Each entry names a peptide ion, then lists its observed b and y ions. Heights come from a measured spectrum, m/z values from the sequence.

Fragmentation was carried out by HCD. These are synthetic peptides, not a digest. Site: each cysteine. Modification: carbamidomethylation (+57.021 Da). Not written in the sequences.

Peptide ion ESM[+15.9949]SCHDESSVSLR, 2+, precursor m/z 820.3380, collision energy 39
175.119 [57%] = y1
217.082 [9%] = b2
288.203 [9%] = y2
364.117 [8%] = b3
375.235 [22%] = y3
451.149 [2%] = b4
474.303 [12%] = y4
515.252 [34%] = y9++
561.336 [19%] = y5
595.267 [12%] = y10++
611.180 [2%] = b5
638.783 [7%] = y11++
648.367 [51%] = y6
777.410 [78%] = y7
863.266 [1%] = b7
892.437 [100%] = y8
1029.496 [49%] = y9
1189.527 [13%] = y10
1276.559 [14%] = y11

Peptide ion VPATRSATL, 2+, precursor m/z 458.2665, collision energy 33
132.102 [12%] = y1
197.128 [6%] = b2
233.150 [8%] = y2
268.166 [1%] = b3
391.219 [1%] = y4
392.719 [1%] = b8++
408.732 [100%] = y8++
547.320 [3%] = y5
612.346 [1%] = b6
648.367 [33%] = y6
683.383 [3%] = b7
719.405 [84%] = y7
784.431 [2%] = b8
816.457 [56%] = y8

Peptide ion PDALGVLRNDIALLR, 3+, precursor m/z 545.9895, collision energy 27
175.119 [3%] = y1
213.087 [32%] = b2
284.124 [35%] = b3
397.208 [10%] = b4
401.287 [2%] = y3
411.745 [2%] = b8++
454.230 [2%] = b5
468.767 [1%] = b9++
472.324 [7%] = y4
485.793 [3%] = y8++
526.280 [8%] = b10++
542.335 [14%] = y9++
553.298 [2%] = b6
582.822 [2%] = b11++
585.408 [7%] = y5
591.870 [9%] = y10++
618.341 [2%] = b12++
620.380 [100%] = y11++
674.883 [1%] = b13++
676.922 [37%] = y12++
700.435 [1%] = y6
712.441 [85%] = y13++
769.954 [93%] = y14++
814.478 [2%] = y7

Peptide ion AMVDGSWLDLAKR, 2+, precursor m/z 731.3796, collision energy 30
175.119 [28%] = y1
203.085 [100%] = b2
302.153 [9%] = b3
303.214 [6%] = y2
374.251 [12%] = y3
417.180 [8%] = b4
451.266 [6%] = y7++
487.335 [26%] = y4
494.782 [6%] = y8++
523.293 [37%] = y9++
580.807 [28%] = y10++
602.362 [37%] = y5
630.341 [54%] = y11++
695.861 [19%] = y12++
715.446 [44%] = y6
901.525 [51%] = y7
988.557 [25%] = y8
1045.579 [54%] = y9
1160.606 [84%] = y10
1259.674 [46%] = y11

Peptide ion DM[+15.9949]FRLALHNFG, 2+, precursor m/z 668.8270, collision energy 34
223.108 [14%] = y2
263.070 [7%] = b2
337.151 [11%] = y3
375.684 [5%] = b6++
410.138 [1%] = b3
432.226 [2%] = b7++
464.262 [1%] = y8++
474.210 [22%] = y4
500.755 [64%] = b8++
537.796 [2%] = y9++
557.777 [98%] = b9++
566.239 [5%] = b4
587.294 [4%] = y5
611.313 [4%] = y10++
631.311 [9%] = b10++
679.323 [4%] = b5
750.360 [21%] = b6
863.444 [100%] = b7
927.516 [1%] = y8
1000.503 [17%] = b8
1074.584 [2%] = y9
1114.546 [1%] = b9

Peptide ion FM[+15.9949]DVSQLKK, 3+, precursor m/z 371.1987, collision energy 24
147.113 [28%] = y1
194.650 [4%] = y3++
275.208 [28%] = y2
295.111 [31%] = b2
302.195 [17%] = y5++
351.729 [34%] = y6++
388.292 [37%] = y3
409.243 [93%] = y7++
410.138 [30%] = b3
482.760 [99%] = y8++
509.206 [27%] = b4
516.350 [18%] = y4
596.238 [7%] = b5
603.382 [100%] = y5
702.451 [17%] = y6
817.478 [9%] = y7

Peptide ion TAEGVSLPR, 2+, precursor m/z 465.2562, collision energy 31
173.092 [74%] = b2
175.119 [16%] = y1
272.172 [29%] = y2
302.135 [8%] = b3
359.156 [9%] = b4
385.256 [11%] = y3
472.288 [69%] = y4
571.356 [13%] = y5
628.378 [81%] = y6
757.420 [100%] = y7
828.457 [10%] = y8